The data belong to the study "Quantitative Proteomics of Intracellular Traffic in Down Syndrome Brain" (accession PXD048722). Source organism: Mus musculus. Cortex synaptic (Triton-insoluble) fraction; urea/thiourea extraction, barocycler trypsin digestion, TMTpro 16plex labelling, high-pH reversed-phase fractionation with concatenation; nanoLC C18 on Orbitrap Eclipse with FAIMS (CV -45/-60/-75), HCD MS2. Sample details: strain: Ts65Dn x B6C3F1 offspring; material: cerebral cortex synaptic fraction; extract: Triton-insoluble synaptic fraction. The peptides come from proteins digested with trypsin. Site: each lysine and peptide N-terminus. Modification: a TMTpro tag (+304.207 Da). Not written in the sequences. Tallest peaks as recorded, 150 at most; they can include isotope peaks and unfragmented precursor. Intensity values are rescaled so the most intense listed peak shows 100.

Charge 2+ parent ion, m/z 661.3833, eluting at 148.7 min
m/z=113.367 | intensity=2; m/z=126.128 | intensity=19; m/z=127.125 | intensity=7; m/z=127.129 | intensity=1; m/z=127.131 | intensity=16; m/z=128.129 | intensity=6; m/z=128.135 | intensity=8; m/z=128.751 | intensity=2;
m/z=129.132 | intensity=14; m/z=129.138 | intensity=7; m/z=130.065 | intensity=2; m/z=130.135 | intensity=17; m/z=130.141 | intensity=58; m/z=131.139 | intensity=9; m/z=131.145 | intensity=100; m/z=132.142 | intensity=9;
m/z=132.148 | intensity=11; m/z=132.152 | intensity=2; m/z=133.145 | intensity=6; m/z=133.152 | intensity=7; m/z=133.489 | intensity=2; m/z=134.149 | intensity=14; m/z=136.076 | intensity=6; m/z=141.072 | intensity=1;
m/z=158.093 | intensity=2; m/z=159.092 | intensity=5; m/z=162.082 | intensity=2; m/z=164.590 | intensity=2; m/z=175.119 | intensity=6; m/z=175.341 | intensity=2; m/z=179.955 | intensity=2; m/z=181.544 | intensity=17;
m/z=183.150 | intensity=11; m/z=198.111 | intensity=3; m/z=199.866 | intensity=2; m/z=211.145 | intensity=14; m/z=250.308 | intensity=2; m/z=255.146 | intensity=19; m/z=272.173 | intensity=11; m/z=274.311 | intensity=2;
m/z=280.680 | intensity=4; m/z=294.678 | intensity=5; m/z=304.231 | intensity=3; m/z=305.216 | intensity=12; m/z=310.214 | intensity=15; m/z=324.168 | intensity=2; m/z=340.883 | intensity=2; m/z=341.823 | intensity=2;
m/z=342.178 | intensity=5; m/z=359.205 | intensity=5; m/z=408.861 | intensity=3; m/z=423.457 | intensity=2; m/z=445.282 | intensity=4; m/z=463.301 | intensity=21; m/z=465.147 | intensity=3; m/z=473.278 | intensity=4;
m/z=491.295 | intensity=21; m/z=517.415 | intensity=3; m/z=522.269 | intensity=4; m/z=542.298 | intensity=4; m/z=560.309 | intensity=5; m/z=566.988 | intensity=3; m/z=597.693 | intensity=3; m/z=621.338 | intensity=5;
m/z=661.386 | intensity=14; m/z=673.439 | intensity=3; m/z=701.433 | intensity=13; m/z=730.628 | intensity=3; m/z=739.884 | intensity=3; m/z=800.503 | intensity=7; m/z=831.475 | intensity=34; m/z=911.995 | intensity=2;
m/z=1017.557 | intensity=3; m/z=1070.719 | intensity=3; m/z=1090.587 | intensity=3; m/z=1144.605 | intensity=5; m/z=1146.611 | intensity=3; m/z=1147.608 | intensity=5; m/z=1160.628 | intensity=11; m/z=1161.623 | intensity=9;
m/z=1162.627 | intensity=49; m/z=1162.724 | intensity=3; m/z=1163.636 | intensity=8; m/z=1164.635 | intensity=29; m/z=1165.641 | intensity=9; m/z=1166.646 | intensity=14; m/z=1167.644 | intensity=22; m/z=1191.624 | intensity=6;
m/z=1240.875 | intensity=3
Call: WPIVYSPR, probability 0.99
Chemical formula: C58[13C]7H97N13[15N]2O14
Monoisotopic mass: 1320.7515 Da
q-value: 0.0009
Protein's organism: Mus musculus
Observed mass: 1320.752 Da
Order taken from the database: P2-I3
Matched peaks: 131.145 is reporter ion; 130.141 is reporter ion; 831.475 is y7; 491.295 is b1; 463.301 is a1; 255.146 is y2-17; 126.128 is reporter ion; 130.135 is reporter ion; 127.131 is reporter ion; 310.214 is internal-PIV; 661.386 is p(2+); 129.132 is reporter ion; 134.149 is reporter ion; 701.433 is b3; 305.216 is whole tag; 272.173 is y2; 132.148 is reporter ion; 131.139 is reporter ion; 132.142 is reporter ion; 128.135 is reporter ion; 127.125 is reporter ion; 129.138 is reporter ion; 800.503 is b4; 133.152 is reporter ion; 133.145 is reporter ion; 136.076 is Y immonium; 128.129 is reporter ion; 175.119 is y1; 159.092 is W immonium; 560.309 is internal-PIVYS; 359.205 is y3; 342.178 is y3-17; 621.338 is y5; 473.278 is internal-PIVY; 522.269 is y4; 673.439 is a3; 158.093 is y1-17; 132.152 is reporter ion; 127.129 is reporter ion